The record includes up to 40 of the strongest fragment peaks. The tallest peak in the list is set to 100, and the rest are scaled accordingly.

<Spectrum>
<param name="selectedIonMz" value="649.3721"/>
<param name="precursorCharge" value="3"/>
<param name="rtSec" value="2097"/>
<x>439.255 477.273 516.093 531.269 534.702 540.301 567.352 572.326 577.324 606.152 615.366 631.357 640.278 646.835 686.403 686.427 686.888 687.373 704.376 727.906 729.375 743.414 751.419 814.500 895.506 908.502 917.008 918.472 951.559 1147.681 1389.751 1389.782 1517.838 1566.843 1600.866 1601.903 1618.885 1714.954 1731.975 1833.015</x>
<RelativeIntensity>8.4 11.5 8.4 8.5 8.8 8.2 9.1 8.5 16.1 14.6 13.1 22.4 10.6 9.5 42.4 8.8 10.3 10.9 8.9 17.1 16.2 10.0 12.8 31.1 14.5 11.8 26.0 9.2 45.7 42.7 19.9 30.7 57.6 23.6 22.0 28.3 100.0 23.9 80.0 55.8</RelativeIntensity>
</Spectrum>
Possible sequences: {"ITLTQQNPVHKPIEVTK": "very strong"}
Calculated mass: 1945.0997 Da; Share of listed intensity explained: 68%; Backbone bonds with an ion: 10 of 16; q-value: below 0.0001; Neutral mass: 1945.094 Da
Interpreted peaks: 686.403 y6 | 814.500 y7 | 951.559 y8 | 1147.681 y10 | 631.357 y11^2 | 1389.782 y12 | 1517.838 y13 | 1618.885 y14 | 1731.975 y15 | 1833.015 y16 | 917.008 y16^2 | 572.326 y5-NH3 | 686.888 y12-NH3^2 | 1600.866 y14-H2O | 1714.954 y15-NH3 | 908.502 y16-NH3^2 | 540.301 b5-NH3 | 439.255 internal PIEV

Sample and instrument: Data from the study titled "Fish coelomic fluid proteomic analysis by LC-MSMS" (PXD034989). The peptides result from digestion with trypsin. Acquisition was done on timsTOF Pro.